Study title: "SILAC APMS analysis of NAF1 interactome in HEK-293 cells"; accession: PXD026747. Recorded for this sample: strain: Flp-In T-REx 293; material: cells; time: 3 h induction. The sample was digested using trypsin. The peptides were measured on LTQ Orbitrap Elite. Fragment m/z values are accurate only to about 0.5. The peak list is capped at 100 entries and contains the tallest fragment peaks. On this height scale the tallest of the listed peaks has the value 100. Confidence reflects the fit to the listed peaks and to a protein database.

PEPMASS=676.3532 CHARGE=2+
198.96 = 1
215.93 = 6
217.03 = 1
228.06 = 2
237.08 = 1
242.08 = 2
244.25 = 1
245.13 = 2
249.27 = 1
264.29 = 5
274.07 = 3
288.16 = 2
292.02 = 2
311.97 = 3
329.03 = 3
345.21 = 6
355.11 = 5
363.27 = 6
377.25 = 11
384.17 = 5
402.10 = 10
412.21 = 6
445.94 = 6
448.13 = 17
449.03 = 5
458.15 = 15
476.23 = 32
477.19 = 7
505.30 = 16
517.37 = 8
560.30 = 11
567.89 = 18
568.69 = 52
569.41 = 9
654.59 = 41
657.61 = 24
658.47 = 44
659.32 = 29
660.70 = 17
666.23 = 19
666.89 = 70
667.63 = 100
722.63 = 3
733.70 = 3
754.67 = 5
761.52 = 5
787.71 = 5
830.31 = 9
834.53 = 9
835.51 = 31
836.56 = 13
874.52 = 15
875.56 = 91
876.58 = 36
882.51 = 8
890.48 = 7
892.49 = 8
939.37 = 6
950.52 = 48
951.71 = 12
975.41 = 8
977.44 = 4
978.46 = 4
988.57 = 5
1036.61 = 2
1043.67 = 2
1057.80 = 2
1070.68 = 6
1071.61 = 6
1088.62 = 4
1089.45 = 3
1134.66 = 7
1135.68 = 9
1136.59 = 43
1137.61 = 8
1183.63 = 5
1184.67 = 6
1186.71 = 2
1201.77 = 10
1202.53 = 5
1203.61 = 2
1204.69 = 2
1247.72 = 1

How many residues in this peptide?
Residues: 11.

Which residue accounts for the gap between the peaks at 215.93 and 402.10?
The two peaks differ by 186.17; this matches tryptophan (W), residue mass 186.08.

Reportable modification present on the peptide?
Yep: carbamidomethylation on C5 and a SILAC label on K11.

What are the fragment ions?
- b(2), 215.93
- y(2), 264.29
- y(3), 377.25
- b(3)-H2O, 384.17
- b(3), 402.10
- y(8)^2, 476.23
- y(4), 505.30
- y(9)^2, 568.69
- precursor-H2O^2, 667.63
- b(7)-NH3, 830.31
- y(7), 835.51
- y(7)+i, 836.56
- y(8), 950.52
- y(8)+i, 951.71
- b(8), 975.41
- y(9), 1136.59
- y(9)+i, 1137.61
- b(10)-H2O, 1183.63

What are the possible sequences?
#1 NTWDC[+57.0215]GLQILK[+4.0251] (prob. 99%)

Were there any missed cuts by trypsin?
None were missed.